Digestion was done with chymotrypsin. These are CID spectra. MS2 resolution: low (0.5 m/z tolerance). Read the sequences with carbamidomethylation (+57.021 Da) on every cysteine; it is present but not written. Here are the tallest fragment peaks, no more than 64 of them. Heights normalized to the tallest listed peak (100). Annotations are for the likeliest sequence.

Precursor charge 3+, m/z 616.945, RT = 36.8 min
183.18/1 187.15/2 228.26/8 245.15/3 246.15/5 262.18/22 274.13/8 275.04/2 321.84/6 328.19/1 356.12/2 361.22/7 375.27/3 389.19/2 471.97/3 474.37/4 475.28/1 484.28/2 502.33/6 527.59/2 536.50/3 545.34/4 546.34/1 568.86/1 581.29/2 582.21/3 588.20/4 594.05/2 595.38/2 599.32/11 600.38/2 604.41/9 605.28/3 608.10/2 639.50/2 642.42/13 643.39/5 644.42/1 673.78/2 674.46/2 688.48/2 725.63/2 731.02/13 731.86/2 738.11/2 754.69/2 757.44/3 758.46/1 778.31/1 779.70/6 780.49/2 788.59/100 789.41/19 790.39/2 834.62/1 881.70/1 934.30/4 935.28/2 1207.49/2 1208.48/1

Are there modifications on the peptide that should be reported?
None to report.

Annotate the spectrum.
y14²⁺ 788.59 | y2 262.18 | y6 642.42 | y13²⁺ 731.02 | b10²⁺ 604.41 | b2 274.13 | a3 361.22 | y6²⁺ 321.84 | a2 246.15 | y6 13C 643.39 | y4 474.37 | y5 545.34 | y10²⁺ 536.50 | y2-NH3 245.15 | y9²⁺ 471.97 | y7 757.44 | y3 375.27 | b10-H2O²⁺ 595.38 | y12²⁺ 673.78 | b10 1207.49 | y5 13C 546.34 | y4 13C 475.28 | b10 13C 1208.48 | y7 13C 758.46

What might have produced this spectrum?
SWDNCDEGKDPAVIRS (confident, 99%)

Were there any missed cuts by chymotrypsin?
1 (after W2).